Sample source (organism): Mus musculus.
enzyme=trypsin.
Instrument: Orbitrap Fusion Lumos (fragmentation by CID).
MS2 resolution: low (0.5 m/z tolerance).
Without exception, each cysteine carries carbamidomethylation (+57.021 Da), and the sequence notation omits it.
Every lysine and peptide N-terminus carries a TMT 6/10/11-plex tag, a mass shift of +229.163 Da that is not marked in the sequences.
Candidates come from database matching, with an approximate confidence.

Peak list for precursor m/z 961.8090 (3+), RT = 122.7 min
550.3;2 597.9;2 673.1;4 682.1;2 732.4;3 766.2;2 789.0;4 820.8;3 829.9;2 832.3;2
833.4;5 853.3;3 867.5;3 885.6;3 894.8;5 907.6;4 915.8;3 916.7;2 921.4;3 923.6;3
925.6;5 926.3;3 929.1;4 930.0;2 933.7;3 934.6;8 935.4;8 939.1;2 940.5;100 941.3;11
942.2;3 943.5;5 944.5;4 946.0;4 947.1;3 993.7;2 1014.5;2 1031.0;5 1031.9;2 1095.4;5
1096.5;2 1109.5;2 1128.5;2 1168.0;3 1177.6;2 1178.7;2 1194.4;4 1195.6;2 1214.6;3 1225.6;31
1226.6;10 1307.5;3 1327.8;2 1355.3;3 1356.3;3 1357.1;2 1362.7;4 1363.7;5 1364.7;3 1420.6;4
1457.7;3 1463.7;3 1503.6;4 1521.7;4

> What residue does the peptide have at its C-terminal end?
It is lysine (K).

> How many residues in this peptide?
Its length is 23 residues.

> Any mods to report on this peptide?
Yes, record oxidation on M8.

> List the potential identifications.
GAESSGDM[Oxidation]DVLLTHPNFTSESSK (almost certain)

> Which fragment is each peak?
550.3 y3; 732.4 y11++; 789.0 y12++; 829.9 b14++; 833.4 b7; 867.5 y6; 935.4 b16++; 1014.5 y7; 1095.4 b9; 1096.5 b9 M+1; 1128.5 y8; 1194.4 b10; 1195.6 b10 M+1; 1225.6 y9; 1226.6 y9 M+1; 1307.5 b11; 1362.7 y10; 1420.6 b12; 1463.7 y11; 1503.6 b13-H2O; 1521.7 b13

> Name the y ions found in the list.
y3, y6, y7, y8, y9, y10, y11 and y12.

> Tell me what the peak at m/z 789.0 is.
m/z 789.0 is labelled y12++, which refers to the last 12 residues (LTHPNFTSESSK), charge 2+.